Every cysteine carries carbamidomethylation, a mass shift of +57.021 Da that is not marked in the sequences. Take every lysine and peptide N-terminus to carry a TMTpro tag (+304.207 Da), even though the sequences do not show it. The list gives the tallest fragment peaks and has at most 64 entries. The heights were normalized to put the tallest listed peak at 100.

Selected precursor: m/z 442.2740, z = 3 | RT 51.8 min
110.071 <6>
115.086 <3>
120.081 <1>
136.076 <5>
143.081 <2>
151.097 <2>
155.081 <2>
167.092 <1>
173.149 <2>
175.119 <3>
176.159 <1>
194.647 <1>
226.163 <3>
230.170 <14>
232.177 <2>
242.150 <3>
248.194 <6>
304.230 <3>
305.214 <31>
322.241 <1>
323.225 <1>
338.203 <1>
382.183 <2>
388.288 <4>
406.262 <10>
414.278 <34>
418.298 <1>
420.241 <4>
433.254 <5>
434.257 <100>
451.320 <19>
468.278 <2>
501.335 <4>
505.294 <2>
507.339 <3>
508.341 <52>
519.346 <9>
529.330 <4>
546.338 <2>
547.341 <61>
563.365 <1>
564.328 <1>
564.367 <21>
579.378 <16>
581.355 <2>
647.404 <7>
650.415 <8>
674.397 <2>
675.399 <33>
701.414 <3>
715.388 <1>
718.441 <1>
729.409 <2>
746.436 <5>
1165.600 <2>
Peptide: ELQAAGK (firm)
Formula: C46[13C]14H103N11[15N]4O17
Theoretical neutral mass: 1323.8007 Da
Matched intensity: 71%
Bonds covered: 6 of 6
Residues the ladder does not order: none
Fragment assignments:
internal AA-CO	115.086
internal AA	143.081
y1++	226.163
internal LQ	242.150
whole tag	305.214
a1	406.262
b1	434.257
y1	451.320
y2	508.341
a2	519.346
b2-H2O	529.330
b2	547.341
y3	579.378
a3	647.404
y4	650.415
b3	675.399
a4	718.441
b4-NH3	729.409
b4	746.436

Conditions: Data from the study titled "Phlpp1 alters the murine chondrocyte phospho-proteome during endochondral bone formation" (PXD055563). Sample source (organism): Mus musculus. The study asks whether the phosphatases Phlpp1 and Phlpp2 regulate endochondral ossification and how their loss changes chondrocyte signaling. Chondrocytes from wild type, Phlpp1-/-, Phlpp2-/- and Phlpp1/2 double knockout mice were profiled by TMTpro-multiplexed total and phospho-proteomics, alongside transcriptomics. Conditions of this sample: material: chondrocytes; extract: total protein (unenriched); fraction: 04. Digestion enzyme: trypsin. MS/MS acquired on Orbitrap Fusion Lumos.